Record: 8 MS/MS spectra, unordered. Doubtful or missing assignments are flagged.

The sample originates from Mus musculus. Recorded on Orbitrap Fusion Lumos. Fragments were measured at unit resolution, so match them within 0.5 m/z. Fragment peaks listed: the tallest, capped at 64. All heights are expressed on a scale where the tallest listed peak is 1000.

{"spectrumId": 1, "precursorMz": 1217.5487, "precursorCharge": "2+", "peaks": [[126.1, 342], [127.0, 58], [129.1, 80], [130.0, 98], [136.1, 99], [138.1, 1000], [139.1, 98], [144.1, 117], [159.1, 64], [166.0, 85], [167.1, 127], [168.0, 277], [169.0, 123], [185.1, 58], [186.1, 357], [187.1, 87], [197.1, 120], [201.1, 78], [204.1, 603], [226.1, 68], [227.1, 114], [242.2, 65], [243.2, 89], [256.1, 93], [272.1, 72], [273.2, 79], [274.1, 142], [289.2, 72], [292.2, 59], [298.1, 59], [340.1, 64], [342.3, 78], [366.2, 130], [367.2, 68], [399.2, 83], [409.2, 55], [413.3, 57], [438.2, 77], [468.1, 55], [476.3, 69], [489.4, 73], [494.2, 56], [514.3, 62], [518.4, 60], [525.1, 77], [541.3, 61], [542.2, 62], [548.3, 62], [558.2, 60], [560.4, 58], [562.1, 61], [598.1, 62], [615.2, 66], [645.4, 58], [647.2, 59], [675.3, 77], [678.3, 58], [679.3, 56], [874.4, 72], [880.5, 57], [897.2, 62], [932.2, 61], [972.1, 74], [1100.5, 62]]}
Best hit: unassigned
Measured neutral mass: 2433.083 Da

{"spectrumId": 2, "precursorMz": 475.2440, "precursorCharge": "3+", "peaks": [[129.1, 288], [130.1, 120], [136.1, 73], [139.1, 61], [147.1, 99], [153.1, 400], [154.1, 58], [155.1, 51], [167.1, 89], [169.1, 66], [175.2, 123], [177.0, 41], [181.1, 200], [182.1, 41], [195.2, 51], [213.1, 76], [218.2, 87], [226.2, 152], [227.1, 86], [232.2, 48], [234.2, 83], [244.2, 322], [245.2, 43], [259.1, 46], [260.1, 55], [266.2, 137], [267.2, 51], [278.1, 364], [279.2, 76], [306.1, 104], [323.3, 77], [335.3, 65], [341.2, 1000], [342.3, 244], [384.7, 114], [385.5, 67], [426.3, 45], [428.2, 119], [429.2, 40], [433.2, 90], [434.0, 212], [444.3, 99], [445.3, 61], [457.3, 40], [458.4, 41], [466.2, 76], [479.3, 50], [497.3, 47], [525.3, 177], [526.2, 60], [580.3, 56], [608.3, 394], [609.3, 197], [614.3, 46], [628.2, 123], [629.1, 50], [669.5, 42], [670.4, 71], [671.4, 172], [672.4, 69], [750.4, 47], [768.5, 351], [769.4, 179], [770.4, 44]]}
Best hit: no confident match
Measured neutral mass: 1422.710 Da

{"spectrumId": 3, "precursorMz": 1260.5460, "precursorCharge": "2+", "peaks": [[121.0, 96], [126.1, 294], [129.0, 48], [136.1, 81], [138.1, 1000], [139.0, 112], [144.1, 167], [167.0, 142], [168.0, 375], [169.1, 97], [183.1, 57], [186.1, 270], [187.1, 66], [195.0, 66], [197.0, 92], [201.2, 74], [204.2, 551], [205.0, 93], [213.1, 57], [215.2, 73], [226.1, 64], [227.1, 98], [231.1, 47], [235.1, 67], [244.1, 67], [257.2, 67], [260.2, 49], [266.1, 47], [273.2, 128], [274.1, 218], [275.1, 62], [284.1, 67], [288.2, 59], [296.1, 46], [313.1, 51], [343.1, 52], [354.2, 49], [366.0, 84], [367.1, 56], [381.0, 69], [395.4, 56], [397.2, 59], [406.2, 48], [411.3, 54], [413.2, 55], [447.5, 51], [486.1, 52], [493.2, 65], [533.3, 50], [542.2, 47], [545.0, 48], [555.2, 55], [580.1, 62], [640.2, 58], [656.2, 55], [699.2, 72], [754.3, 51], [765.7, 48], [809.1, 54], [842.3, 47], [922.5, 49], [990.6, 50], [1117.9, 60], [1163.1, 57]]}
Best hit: unknown
Measured neutral mass: 2519.077 Da

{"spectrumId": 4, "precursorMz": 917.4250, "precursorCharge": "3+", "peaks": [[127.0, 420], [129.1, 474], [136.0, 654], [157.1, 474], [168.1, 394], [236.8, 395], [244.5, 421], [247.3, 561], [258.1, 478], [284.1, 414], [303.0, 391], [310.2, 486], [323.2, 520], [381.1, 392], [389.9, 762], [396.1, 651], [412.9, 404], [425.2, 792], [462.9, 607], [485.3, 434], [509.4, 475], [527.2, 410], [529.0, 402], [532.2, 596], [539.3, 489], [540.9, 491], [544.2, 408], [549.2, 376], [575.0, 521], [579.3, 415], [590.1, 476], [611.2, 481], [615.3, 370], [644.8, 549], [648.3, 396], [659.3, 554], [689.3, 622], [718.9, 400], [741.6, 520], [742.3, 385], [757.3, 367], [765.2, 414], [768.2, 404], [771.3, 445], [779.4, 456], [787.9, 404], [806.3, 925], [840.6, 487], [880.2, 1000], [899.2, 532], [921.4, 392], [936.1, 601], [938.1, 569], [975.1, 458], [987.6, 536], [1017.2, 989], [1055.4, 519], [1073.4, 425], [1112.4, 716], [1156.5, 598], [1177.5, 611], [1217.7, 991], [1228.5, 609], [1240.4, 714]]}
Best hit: no peptide assigned
Measured neutral mass: 2749.253 Da

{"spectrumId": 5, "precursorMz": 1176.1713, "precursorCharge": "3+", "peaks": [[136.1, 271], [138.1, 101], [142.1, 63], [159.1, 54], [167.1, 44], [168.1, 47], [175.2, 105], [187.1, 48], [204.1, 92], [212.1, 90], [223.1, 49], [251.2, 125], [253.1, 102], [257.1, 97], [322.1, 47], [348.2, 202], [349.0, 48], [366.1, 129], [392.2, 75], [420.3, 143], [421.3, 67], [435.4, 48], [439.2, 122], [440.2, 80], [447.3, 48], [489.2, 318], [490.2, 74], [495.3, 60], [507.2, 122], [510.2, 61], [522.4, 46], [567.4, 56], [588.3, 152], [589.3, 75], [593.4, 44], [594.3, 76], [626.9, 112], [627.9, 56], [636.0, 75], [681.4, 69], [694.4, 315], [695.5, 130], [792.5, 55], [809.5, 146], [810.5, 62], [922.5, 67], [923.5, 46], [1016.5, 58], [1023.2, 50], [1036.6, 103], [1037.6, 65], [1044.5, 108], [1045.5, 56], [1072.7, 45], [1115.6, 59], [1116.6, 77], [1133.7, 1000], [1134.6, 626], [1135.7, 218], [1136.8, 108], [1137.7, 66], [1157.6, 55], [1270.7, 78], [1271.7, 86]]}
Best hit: [Acetyl]-VDYSVWDHIEVSDDEDET[Phospho]HPNIDTASLFR
Confidence: low
Runners-up: [Acetyl]-VDYSVWDHIEVS[Phospho]DDEDETHPNIDTASLFR, low
The fragments leave the site open.
Source protein: Hsp90 co-chaperone Cdc37 (Cdc37, Q61081)
Measured neutral mass: 3525.492 Da
Fragment annotation, assuming the first:
Imm-Y	136.1
b1	142.1
Imm-W	159.1
y1	175.2
b2	257.1
y2	322.1
a3	392.2
b3	420.3
y3	435.4
b4-H2O	489.2
b4-H2O M+1	490.2
b4	507.2
y4	522.4
y10²⁺	567.4
b5-H2O	588.3
b5-H2O M+1	589.3
y5	593.4
y11²⁺	636.0
y6	694.4
y6 M+1	695.5
y7	809.5
y7 M+1	810.5
y8	922.5
y8 M+1	923.5
a8	1016.5
y9	1036.6
y9 M+1	1037.6
b8	1044.5
b8 M+1	1045.5
y10-H2O	1115.6
y10-NH3	1116.6
y10	1133.7
y10 M+1	1134.6
b9	1157.6
y11	1270.7

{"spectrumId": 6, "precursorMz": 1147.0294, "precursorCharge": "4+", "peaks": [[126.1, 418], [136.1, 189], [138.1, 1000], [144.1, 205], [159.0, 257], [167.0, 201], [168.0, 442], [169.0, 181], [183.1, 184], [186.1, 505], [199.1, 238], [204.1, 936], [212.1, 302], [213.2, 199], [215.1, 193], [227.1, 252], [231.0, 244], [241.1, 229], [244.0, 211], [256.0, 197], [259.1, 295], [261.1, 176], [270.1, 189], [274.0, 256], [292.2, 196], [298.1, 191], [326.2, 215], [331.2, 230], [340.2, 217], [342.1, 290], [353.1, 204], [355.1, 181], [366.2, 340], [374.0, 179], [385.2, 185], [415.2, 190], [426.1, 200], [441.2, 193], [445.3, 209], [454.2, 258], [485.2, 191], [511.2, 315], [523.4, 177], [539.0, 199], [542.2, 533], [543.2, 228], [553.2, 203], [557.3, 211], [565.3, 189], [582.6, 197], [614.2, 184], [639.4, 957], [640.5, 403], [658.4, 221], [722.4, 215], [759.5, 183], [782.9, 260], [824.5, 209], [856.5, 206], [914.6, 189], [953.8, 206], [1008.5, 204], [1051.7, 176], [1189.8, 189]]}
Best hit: no confident match
Measured neutral mass: 4584.088 Da

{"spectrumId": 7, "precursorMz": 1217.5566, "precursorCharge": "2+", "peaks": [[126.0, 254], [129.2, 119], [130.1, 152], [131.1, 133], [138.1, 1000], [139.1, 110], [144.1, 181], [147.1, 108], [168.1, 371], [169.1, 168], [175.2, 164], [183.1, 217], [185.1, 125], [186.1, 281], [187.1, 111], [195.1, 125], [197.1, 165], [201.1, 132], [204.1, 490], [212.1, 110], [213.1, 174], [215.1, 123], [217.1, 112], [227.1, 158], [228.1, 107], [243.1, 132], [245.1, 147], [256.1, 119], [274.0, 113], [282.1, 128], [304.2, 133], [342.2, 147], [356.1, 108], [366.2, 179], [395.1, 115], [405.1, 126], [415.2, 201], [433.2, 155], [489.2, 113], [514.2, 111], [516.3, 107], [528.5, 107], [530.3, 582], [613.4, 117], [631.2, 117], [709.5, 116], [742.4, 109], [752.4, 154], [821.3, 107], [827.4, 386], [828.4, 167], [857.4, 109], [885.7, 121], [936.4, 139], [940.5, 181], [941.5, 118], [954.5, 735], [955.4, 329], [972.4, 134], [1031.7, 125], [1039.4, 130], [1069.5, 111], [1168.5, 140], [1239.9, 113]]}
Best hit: unknown
Measured neutral mass: 2433.099 Da

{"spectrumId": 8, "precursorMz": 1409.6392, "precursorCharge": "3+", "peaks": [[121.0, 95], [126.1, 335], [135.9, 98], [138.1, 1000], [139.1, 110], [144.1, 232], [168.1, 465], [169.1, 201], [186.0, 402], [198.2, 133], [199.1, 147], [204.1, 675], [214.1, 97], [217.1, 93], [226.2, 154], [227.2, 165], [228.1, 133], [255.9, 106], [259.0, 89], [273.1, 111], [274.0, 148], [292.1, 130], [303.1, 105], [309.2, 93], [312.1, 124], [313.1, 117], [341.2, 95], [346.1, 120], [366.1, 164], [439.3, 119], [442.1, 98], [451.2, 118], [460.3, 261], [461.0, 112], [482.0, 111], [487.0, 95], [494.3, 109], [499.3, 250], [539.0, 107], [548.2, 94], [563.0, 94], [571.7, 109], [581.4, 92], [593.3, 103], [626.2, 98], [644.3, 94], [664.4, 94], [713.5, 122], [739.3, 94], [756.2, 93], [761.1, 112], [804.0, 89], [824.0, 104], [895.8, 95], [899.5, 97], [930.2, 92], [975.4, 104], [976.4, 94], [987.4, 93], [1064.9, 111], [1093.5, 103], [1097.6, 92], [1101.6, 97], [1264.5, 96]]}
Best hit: not identified
Measured neutral mass: 4225.896 Da